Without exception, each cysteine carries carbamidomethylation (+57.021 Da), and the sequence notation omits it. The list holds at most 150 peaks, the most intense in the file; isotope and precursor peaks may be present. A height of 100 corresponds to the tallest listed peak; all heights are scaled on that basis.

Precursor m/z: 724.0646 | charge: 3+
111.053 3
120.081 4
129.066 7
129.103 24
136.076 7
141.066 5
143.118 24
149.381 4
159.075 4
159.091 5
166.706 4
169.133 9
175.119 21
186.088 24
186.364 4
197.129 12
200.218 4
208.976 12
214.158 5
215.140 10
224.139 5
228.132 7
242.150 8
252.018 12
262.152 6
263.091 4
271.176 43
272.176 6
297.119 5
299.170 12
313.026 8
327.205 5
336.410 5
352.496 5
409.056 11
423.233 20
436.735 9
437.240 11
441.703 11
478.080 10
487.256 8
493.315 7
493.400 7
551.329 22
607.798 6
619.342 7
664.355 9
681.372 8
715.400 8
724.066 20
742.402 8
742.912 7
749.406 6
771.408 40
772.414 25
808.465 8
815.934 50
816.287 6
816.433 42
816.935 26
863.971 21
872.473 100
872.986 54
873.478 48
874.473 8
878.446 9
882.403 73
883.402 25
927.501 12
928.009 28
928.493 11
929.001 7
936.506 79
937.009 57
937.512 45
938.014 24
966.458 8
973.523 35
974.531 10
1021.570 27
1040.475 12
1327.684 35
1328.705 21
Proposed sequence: GAGLQLFRPSGITTGYKTFR
How sure: near certain, 99%
Modifications: none
Elemental formula: C99H156N28O27
Matched intensity: 66%
Protein's organism: Homo sapiens
Neutral mass: 2169.172 Da
Residues the ladder does not order: G1-A2, Q5-L6, P9-I12, G15-Y16, T18-F19
Marked peaks:
mz,ion
111.053,b2-H2O
120.081,imm. F
129.066,b2
136.076,imm. Y
141.066,int. TG-H2O
159.075,int. TG
175.119,y1
186.088,b3
197.129,int. IT-H2O
215.140,int. IT
242.150,int. LQ
271.176,a4
272.176,a4 13C
299.170,b4
423.233,y3
436.735,y7++
487.256,y8++
551.329,y4
664.355,y12++
724.066,precursor+++
742.402,y13++
771.408,y6
772.414,y6 13C
815.934,y14++
816.433,y14++ 13C
816.935,y14++ 13C2
863.971,y15-NH3++
872.473,y7
873.478,y7 13C
927.501,y16-H2O++
928.009,y16-NH3++
936.506,y16++
937.009,y16++ 13C
937.512,y16++ 13C2
938.014,y16++ 13C3
973.523,y8
974.531,y8 13C
1021.570,y18++
1327.684,y12

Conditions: The sample was obtained from Homo sapiens. For digestion, trypsin was used. MS/MS fragmentation: HCD.